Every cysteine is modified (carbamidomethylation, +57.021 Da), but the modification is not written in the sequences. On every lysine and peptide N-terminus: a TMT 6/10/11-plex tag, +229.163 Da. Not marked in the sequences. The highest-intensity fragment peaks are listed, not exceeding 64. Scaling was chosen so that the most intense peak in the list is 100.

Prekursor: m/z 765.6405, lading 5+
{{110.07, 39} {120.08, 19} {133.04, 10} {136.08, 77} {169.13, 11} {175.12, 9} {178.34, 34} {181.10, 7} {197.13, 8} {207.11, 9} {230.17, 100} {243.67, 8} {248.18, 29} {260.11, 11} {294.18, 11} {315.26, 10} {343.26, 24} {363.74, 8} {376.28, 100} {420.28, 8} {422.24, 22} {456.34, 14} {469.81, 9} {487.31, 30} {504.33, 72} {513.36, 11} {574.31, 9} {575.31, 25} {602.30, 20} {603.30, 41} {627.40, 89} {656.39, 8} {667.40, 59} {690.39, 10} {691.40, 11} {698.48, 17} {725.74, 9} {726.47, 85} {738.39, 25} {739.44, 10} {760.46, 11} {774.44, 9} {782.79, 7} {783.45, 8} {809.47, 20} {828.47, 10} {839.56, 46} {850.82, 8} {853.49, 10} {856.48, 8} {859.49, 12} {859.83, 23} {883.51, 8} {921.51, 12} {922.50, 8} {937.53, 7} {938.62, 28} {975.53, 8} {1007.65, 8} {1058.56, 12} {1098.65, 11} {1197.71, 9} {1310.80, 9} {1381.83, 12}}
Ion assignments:
* 376.28 = y1
* 504.33 = y2
* 667.40 = y3
* 809.47 = y5
* 937.53 = y6
* 343.26 = b1
* 456.34 = b2
* 513.36 = b3
* 627.40 = b4
* 726.47 = b5
* 839.56 = b6
* 938.62 = b7
* 1098.65 = b8
* 1197.71 = b9
* 1310.80 = b10
* 782.79 = b17^3
* 487.31 = y2-17
* 315.26 = a1
* 698.48 = a5
* 169.13 = int(PV-28)
* 197.13 = int(PV)
* 260.11 = int(VC)
* 294.18 = int(PPV)
* 422.24 = int(PPVQ)
* 691.40 = int(FGKE)
* 110.07 = immonium H
* 120.08 = immonium F
* 133.04 = immonium C(cam)
* 136.08 = immonium Y
* 230.17 = whole tag
Top candidate: LLGNVLVCVLAHHFGKEFTPPVQAAYQK
Assignment confidence: very high
Alternatives: nothing close
Modified residues: only the fixed ones
Molecular formula: C170[13C]12H286N41[15N]3O43S
Calculated mass: 3823.1580 Da
Cleavages seen: 16 of 27
Protein match: Hemoglobin subunit beta (HBB, P68871)
Location: 106-133
Species: Homo sapiens
Precursor neutral mass: 3823.166 Da

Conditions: Taxon: Homo sapiens. Sample conditions: material: lower extremity artery. The peptides result from digestion with trypsin. MS/MS on TripleTOF 5600, fragmentation by HCD.